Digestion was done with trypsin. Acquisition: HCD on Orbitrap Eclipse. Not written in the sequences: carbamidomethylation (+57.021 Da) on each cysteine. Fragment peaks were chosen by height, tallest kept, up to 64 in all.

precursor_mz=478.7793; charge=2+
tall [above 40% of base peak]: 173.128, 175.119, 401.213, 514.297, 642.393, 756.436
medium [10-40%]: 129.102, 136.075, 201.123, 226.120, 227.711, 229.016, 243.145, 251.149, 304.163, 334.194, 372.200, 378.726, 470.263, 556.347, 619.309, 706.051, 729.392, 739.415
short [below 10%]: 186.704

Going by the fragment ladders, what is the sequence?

Neutral precursor mass: 955.544 Da, from m/z 478.7793 at charge 2+.

Take water plus a proton (19.018) as the start and read the y series from the C-terminus:
y1 175.119: +156.101 = R
y2 304.163: +129.044 = E
y3 401.213: +97.050 = P
y4 514.297: +113.084 = L/I
y5 642.393: +128.096 = K
y6 756.436: +114.043 = N
Spacing between the final y ion and MH+: 200.12 = a gap (could be L/I + S, or T + V, in either order)

b ladder as read from the N-terminus, with a proton (1.007) as the base:
b2 201.123: +200.116 = a gap (could be L/I + S, or T + V, in either order)
b(n) 556.347: +355.224 = an unread stretch
Final b -> MH+ less water: 382.19 = an unread stretch

Combined: {200.116}NKLPER. These steps give only the mass of each gap. L = Leu or Ile.

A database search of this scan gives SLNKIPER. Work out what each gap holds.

200.116 = SL (calculated 200.116)
Peptide mass: 955.545 Da (calculated).

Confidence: 99%
Peak identities: 756.436 (y6); 401.213 (y3); 173.128 (a2); 514.297 (y4); 642.393 (y5); 175.119 (y1); 243.145 (int. NK); 201.123 (b2); 378.726 (y6 2+); 739.415 (y6-NH3); 556.347 (b5); 304.163 (y2); 470.263 (precursor-NH3 2+)